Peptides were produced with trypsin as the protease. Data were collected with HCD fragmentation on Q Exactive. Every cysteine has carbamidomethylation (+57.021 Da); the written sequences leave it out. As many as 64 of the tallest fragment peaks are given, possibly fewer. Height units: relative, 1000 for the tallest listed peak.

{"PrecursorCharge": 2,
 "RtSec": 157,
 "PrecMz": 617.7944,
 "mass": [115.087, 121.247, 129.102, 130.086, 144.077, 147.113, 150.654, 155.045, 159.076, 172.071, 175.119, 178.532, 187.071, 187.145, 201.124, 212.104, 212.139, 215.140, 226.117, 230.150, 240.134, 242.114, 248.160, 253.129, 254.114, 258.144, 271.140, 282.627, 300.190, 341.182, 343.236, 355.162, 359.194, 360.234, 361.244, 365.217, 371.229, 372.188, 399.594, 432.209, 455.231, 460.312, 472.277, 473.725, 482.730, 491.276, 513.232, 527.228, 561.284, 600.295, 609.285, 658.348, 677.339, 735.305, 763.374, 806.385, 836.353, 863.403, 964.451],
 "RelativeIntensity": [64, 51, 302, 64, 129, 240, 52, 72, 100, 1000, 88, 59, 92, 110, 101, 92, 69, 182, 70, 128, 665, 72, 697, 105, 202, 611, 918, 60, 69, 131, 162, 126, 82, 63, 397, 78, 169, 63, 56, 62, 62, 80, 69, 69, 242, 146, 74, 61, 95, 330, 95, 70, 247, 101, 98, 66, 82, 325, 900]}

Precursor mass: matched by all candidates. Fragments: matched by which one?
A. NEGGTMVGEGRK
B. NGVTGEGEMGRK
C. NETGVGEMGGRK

Candidate B. How many b and y ions does each candidate match? 2 for A, 12 for B and 3 for C.

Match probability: 0.99
Fragment matches: 129.102 y1-H2O; 130.086 y1-NH3; 144.077 a2; 147.113 y1; 155.045 b2-NH3; 159.076 int(TG); 172.071 b2; 187.071 int(GE); 201.124 int(VT); 240.134 int(GVT-H2O); 253.129 b3-H2O; 254.114 b3-NH3; 258.144 int(GVT); 271.140 b3; 355.162 b4-NH3; 360.234 y3; 372.188 b4; 432.209 y8 2+; 473.725 y9-H2O 2+; 482.730 y9 2+; 491.276 y4; 609.285 parent-NH3 2+; 677.339 y6; 806.385 y7; 863.403 y8; 964.451 y9